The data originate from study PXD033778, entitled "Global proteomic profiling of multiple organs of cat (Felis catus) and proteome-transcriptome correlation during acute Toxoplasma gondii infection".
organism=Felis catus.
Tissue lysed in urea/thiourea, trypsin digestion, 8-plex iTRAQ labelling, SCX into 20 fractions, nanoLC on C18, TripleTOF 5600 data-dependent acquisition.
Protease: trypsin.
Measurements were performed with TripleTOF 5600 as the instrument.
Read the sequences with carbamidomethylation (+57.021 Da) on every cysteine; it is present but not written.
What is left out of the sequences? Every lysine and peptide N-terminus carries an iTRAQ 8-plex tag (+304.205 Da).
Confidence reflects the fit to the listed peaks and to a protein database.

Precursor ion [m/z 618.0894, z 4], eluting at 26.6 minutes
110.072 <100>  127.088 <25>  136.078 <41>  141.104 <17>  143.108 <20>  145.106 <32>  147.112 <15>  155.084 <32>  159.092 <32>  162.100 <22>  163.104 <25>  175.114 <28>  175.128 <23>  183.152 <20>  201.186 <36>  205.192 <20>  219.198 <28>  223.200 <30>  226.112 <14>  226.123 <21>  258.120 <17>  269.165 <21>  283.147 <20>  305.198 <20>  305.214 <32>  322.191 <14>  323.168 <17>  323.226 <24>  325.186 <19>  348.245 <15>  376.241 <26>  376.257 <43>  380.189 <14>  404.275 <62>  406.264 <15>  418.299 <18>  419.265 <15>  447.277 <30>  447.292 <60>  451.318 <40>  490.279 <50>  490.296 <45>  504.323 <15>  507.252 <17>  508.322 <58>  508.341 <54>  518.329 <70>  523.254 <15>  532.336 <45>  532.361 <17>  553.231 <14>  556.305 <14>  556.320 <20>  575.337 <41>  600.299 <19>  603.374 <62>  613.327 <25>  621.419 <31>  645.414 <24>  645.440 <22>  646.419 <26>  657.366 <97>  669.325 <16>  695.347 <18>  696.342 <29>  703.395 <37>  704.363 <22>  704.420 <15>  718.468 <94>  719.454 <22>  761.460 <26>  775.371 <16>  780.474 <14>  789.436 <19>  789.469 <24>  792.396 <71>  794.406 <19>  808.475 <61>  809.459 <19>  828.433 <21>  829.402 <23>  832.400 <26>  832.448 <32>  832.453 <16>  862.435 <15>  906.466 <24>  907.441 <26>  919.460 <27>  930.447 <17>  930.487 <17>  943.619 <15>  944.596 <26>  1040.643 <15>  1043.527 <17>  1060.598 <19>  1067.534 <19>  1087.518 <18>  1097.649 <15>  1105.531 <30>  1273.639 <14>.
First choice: AAAGQESEGPAVGPPQPLGK
Confidence: firm
Matched intensity: 23% | Cleavages seen: 14 of 19 | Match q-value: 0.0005 | From protein: ARID domain-containing protein (ARID1A, A0ABI8A5L4) | Location: 51-70 | Residues the ladder does not order: S7-G9, P10-A11, P14-Q16
Peak labels:
- 305.21: intact tag
- 325.19: GPAV internal
- 376.26: b1
- 447.29: b2
- 451.32: y1
- 508.34: y2
- 518.33: b3
- 575.34: b4
- 621.42: y3
- 703.40: b5
- 718.47: y4
- 832.45: b6
- 1040.64: y7
- 1087.52: b9-18
- 1097.65: y8
- 1105.53: b9
- 1273.64: b11